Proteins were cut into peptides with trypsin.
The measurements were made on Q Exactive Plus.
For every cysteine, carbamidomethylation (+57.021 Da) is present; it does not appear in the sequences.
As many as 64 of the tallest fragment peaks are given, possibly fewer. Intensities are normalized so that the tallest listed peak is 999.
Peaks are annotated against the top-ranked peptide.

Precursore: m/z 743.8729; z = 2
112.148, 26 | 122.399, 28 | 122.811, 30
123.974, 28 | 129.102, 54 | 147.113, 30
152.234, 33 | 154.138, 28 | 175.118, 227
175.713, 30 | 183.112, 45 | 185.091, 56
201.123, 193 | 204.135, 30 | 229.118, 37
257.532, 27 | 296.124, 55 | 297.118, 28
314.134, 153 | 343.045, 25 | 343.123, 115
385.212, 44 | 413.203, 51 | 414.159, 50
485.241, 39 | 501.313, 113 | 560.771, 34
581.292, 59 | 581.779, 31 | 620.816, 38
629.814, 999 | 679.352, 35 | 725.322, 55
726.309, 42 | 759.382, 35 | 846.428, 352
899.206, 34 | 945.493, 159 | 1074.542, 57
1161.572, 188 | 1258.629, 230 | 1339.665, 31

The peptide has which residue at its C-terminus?
Arginine, written R.

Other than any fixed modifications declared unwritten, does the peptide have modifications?
None.

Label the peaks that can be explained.
175.118  y1
501.313  y4
846.428  y7
945.493  y8
1074.542  y9
1161.572  y10
581.292  y10++
1258.629  y11
629.814  y11++
679.352  y12++
229.118  b2
413.203  b4
620.816  y11-H2O++
201.123  a2
185.091  internal PS
296.124  internal PSE-H2O
314.134  internal PSE

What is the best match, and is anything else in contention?
EVPSEVSEEPTKR (99%)

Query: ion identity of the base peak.
m/z: 629.814 | Ion: y11++ | Description: the last 11 residues (PSEVSEEPTKR), charge 2+

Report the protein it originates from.
Unconventional prefoldin RPB5 interactor (Uri1, Q3TLD5), residues 506 to 518.

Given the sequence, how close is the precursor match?
Computed m/z 743.8728, giving +0.1 ppm error.

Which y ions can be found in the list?
y1, y4, y7, y8, y9, y10, y11 and y12.